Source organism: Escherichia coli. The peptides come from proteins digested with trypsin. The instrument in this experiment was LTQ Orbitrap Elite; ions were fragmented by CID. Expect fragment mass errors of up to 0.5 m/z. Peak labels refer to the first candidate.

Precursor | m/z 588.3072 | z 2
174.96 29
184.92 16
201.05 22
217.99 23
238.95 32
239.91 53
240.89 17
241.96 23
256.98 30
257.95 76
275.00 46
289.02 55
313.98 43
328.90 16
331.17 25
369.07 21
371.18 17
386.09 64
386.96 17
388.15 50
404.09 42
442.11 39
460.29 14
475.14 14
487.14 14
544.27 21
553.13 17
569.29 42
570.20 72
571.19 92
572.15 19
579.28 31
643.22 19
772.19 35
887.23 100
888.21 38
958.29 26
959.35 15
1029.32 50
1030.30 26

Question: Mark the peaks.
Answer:
m/z 201.05: y2-NH3
m/z 217.99: y2
m/z 241.96: a2
m/z 289.02: y3
m/z 371.18: b3
m/z 404.09: y4
m/z 579.28: p-H2O(2+)
m/z 643.22: b7
m/z 772.19: b8
m/z 887.23: b9
m/z 888.21: b9 isotope
m/z 958.29: b10
m/z 959.35: b10 isotope
m/z 1029.32: b11
m/z 1030.30: b11 isotope

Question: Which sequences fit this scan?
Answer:
1. RLTGGSAEDAAK - firm, 99%

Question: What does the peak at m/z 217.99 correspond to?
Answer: That peak, m/z 217.99, is y2: the last 2 residues (AK), charge 1+.

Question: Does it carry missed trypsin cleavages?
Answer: Missed cleavage count: 1; located after R1.

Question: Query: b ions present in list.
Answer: b3, b7, b8, b9, b10 and b11.

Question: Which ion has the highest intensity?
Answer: m/z 887.23 corresponds to b9, i.e. the first 9 residues (RLTGGSAED), charge 1+.